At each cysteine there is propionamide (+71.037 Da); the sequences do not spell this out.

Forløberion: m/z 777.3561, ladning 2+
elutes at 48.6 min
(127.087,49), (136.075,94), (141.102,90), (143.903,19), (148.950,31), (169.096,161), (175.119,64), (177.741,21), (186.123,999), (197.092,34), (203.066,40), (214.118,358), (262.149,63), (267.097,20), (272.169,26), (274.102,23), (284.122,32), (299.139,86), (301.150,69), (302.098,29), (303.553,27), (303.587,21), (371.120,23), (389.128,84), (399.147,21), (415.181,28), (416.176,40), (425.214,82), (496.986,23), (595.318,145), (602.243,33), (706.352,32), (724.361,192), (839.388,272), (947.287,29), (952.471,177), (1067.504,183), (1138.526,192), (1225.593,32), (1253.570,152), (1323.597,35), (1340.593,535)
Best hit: NVSDADIDEGLYSR (prob. 99%)
Calculated mass: 1552.7005 Da; Error: -1.9 ppm; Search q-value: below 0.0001; Protein match: Ubiquitin-like modifier-activating enzyme 1 (UBA1, A3KMV5); Location: 44-57; Taxon: Bos taurus; Stretches of unproven order: N1-V2, G10-L11
What each peak is:
(127.087,49) unassigned, (136.075,94) immonium Y, (141.102,90) unassigned, (143.903,19) unassigned, (148.950,31) unassigned, (169.096,161) unassigned, (175.119,64) y1, (177.741,21) unassigned, (186.123,999) a2, (197.092,34) b2-17, (203.066,40) internal SD, (214.118,358) b2, (262.149,63) y2, (267.097,20) unassigned, (272.169,26) unassigned, (274.102,23) internal SDA, (284.122,32) b3-17, (299.139,86) unassigned, (301.150,69) b3, (302.098,29) internal DAD, (303.553,27) unassigned, (303.587,21) unassigned, (371.120,23) unassigned, (389.128,84) internal SDAD, (399.147,21) b4-17, (415.181,28) internal DADI, (416.176,40) b4, (425.214,82) y3, (496.986,23) unassigned, (595.318,145) y5, (602.243,33) b6, (706.352,32) y6-18, (724.361,192) y6, (839.388,272) y7, (947.287,29) unassigned, (952.471,177) y8, (1067.504,183) y9, (1138.526,192) y10, (1225.593,32) unassigned, (1253.570,152) y11, (1323.597,35) unassigned, (1340.593,535) y12

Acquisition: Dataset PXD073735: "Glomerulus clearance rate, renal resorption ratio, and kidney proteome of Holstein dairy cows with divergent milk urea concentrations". The sample was obtained from Bos taurus. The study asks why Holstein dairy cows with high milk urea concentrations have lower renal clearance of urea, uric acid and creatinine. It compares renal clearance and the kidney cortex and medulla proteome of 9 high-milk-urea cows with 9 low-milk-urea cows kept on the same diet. Sample conditions: strain: German Holstein; material: kidney cortex and medulla; medium: total mixed ration, 15% crude protein. Proteins were subjected to digestion with trypsin. MS/MS acquired on Q Exactive HF.